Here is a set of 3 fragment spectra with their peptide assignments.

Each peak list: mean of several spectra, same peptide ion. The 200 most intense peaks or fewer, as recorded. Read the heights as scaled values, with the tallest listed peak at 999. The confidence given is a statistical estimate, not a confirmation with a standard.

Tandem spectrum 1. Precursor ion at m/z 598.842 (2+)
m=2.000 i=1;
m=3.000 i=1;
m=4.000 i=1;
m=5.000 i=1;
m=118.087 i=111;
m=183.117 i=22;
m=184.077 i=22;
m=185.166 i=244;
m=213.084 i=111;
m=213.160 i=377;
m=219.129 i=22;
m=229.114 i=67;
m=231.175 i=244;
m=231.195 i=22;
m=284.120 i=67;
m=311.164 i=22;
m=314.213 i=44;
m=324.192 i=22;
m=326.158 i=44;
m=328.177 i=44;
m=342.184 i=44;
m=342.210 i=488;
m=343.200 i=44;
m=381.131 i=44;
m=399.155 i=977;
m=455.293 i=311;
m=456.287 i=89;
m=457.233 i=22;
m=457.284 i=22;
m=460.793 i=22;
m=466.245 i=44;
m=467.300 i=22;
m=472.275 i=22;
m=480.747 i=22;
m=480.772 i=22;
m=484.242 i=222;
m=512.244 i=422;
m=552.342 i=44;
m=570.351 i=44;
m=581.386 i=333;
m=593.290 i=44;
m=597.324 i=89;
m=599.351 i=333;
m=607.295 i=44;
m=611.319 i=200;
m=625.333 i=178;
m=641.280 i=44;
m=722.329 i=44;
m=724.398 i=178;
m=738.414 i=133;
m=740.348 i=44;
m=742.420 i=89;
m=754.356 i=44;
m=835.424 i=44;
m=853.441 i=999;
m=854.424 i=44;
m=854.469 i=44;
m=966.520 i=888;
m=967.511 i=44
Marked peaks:
y1: 118.087
y2: 231.175
y7: 742.420
b2: 213.160
b3: 342.210
b4: 455.293
b5: 552.342
b7: 738.414
b8: 853.441
b9: 966.520
y7-H2O: 724.398
b3-H2O: 324.192
b8-H2O: 835.424
a2: 185.166
a3: 314.213
internal PDAD: 399.155
internal PDADI: 512.244
internal PDADIL: 625.333
b9 iso1: 967.511
Proposed sequence: VLELPDADILV (very high, 99%)
Mods: none | Share of listed intensity explained: 70% | Bond coverage: 8 of 10 | Order not fixed by the main ion series: V1-L2, D6-A7

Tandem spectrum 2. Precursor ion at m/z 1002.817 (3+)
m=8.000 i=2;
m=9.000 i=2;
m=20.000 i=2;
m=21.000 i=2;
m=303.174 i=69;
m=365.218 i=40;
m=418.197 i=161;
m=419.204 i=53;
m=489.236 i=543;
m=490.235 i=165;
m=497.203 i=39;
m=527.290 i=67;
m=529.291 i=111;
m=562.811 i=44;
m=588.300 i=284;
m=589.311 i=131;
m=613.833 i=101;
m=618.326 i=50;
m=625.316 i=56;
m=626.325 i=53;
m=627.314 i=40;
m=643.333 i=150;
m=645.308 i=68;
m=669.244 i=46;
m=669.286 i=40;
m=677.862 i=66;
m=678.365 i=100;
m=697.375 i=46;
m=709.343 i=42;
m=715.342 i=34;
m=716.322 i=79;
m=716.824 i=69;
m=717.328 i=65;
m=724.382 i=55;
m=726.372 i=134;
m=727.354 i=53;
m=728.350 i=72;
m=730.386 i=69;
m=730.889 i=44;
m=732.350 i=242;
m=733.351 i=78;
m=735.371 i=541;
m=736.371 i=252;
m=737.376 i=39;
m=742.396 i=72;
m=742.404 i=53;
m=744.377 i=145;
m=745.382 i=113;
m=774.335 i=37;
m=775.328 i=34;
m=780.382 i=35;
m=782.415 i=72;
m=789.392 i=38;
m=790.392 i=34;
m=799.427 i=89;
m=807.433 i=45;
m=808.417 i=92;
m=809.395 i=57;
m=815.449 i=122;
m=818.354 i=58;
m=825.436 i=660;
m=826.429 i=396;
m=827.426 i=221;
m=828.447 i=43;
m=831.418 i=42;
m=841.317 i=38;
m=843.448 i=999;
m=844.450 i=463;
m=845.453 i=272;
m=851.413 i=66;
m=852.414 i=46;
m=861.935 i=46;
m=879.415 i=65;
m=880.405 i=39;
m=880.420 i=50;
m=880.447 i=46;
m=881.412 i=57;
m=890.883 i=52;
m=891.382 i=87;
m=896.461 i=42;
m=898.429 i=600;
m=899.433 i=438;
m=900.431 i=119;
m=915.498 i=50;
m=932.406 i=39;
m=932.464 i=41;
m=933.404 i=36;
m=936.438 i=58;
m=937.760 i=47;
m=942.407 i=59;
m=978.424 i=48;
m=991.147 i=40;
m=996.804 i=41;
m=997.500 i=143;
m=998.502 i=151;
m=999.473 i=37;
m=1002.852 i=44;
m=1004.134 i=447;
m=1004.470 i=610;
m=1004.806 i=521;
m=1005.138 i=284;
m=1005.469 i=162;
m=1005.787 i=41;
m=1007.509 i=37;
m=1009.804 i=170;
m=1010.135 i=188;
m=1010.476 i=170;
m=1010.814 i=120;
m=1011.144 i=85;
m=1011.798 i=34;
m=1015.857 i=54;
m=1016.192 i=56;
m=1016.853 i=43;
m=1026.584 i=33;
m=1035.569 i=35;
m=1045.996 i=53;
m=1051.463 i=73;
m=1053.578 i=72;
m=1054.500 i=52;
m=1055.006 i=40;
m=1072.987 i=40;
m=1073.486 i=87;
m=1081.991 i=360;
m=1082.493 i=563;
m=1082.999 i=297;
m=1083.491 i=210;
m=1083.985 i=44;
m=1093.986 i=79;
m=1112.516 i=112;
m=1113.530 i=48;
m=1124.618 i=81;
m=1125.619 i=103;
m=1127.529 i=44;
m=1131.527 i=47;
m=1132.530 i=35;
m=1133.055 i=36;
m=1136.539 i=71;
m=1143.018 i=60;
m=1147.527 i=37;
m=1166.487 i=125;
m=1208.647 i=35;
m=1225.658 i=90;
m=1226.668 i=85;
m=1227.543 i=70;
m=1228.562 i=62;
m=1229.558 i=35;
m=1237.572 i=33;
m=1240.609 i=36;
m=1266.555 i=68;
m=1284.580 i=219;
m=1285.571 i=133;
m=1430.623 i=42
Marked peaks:
y2: 303.174
y3: 418.197
y4: 489.236
y5: 588.300
y6: 735.371
y7: 898.429
y8: 997.500
y9: 1112.516
y10: 1227.543
y11: 1284.580
y12(2+): 716.322
y15(2+): 890.883
y19(2+): 1081.991
y20(2+): 1131.527
b5: 529.291
y7-NH3: 881.412
y11-H2O: 1266.555
y16-H2O(2+): 932.406
y19-H2O(2+): 1072.987
y19-NH3(2+): 1073.486
b7-H2O: 727.354
b12-H2O: 1208.647
precursor-H2O(3+): 996.804
internal FSDF: 497.203
y3 iso1: 419.204
y4 iso1: 490.235
y5 iso1: 589.311
y12(2+) iso1: 716.824
y12(2+) iso2: 717.328
y6 iso1: 736.371
y6 iso2: 737.376
y15(2+) iso1: 891.382
y7 iso1: 899.433
y7 iso2: 900.431
y8 iso1: 998.502
y19(2+) iso1: 1082.493
y19(2+) iso2: 1082.999
y19(2+) iso3: 1083.491
y9 iso1: 1113.530
y10 iso1: 1228.562
y10 iso2: 1229.558
y11 iso1: 1285.571
Proposed sequence: VTSLQN[+0.9840]TVPLATFSDFGDDVYFVADQR (high, 95%); VTSLQ[+0.9840]NTVPLATFSDFGDDVYFVADQR (very low, 5%)
Mods: deamidation on N6 | Share of listed intensity explained: 38% | Bond coverage: 15 of 26 | Order not fixed by the main ion series: V1-Q5, N6-T7, P9-T12, F13-D15, Q26-R27

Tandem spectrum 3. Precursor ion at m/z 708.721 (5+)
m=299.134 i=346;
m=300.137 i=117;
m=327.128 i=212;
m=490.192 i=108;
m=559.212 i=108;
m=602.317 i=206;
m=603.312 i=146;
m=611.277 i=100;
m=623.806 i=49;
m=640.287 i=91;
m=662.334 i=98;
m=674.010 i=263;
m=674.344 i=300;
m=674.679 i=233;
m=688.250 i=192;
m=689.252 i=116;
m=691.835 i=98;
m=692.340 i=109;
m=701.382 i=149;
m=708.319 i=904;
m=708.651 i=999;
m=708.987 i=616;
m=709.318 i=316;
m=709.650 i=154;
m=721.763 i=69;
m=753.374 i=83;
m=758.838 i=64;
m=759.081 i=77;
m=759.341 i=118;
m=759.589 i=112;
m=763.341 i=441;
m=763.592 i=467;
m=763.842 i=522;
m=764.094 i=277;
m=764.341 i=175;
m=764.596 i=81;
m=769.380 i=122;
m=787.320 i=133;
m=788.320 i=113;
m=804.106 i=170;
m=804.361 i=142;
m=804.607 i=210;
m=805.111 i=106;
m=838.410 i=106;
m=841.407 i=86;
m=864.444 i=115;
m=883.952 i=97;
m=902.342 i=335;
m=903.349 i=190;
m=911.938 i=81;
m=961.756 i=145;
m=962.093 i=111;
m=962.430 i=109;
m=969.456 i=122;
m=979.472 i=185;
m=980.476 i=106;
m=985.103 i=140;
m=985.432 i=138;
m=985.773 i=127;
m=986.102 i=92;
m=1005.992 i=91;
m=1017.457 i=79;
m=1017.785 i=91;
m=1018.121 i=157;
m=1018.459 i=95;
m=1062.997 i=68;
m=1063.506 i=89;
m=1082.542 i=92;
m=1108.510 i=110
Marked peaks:
y5: 603.312
y7: 841.407
y8: 969.456
y9: 1082.542
y11(2+): 691.835
y15(2+): 883.952
y18(2+): 1062.997
y25(3+): 985.103
y26(3+): 1017.457
b2: 327.128
b3: 490.192
a2: 299.134
internal PAM: 300.137
y11(2+) iso1: 692.340
y25(3+) iso1: 985.432
y25(3+) iso2: 985.773
y25(3+) iso3: 986.102
y26(3+) iso1: 1017.785
y26(3+) iso2: 1018.121
y26(3+) iso3: 1018.459
y18(2+) iso1: 1063.506
Proposed sequence: YYYPAMC[+57.0215]SNHQDENSALLHYIQTHQDNVK (high, 90%)
Mods: carbamidomethylation on C7 | Share of listed intensity explained: 21% | Bond coverage: 10 of 28 | Order not fixed by the main ion series: A5-Q11, D12-N14, S15-L18, H19-Y20, T23-H24, Q25-K29

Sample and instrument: Taxon: Zea mays. Peptide fragmentation: CID.